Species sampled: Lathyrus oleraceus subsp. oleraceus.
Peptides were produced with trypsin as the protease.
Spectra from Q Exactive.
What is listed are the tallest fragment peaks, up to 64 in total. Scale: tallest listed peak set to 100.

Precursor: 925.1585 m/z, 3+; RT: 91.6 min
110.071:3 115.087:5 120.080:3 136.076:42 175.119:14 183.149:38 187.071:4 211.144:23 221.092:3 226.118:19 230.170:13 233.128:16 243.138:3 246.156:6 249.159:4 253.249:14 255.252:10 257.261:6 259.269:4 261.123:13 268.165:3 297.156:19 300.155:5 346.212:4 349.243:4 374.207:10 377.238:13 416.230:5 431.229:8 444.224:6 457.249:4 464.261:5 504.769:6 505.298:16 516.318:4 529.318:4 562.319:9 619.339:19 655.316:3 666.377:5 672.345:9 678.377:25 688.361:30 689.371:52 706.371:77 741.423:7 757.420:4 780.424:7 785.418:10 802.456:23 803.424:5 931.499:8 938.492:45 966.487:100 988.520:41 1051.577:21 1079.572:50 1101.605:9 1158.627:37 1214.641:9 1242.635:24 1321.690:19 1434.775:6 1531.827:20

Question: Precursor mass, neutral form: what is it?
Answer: Neutral mass = 3 × (m/z − 1.00728) = 2772.454 Da.

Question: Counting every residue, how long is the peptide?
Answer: Number of residues: 23.

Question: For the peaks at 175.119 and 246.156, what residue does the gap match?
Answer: The spacing of 71.037 matches alanine (A), whose residue mass is 71.037.

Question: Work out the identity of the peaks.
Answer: 120.080 imm F, 136.076 imm Y, 175.119 y_1, 183.149 internal PL-CO, 187.071 internal GE, 211.144 internal PL, 221.092 internal YG, 226.118 internal PQ, 230.170 tag ion, 233.128 internal PY-CO, 246.156 y_2, 261.123 internal PY, 297.156 internal PQA, 300.155 internal LGE, 349.243 a_1, 374.207 internal PYI, 377.238 b_1, 431.229 internal PLYG, 444.224 internal PQAF, 457.249 y_8-H2O++, 464.261 y_4, 505.298 b_2, 562.319 b_3, 619.339 b_4, 672.345 y_6-NH3, 678.377 a_5, 688.361 b_5-H2O, 689.371 y_6, 706.371 b_5, 785.418 b_6-H2O, 802.456 y_7, 803.424 b_6, 931.499 y_8, 938.492 a_7, 966.487 b_7, 988.520 y_9, 1051.577 a_8, 1079.572 b_8, 1101.605 y_10, 1158.627 y_11, 1214.641 a_9, 1242.635 b_9, 1321.690 y_12, 1434.775 y_13, 1531.827 y_14

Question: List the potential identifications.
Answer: [TMT6plex]-FQGGSPYIYPLYGLGELPQAFAR
Probability: 99%

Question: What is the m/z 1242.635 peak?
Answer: The identity of the m/z 1242.635 peak is b_9: the first 9 residues (FQGGSPYIY), charge 1+.

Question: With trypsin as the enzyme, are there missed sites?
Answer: No missed sites.

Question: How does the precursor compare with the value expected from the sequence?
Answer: Computed m/z 925.1566, giving +2.1 ppm error.

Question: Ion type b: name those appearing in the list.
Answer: b1, b2, b3, b4, b5, b6, b7, b8 and b9.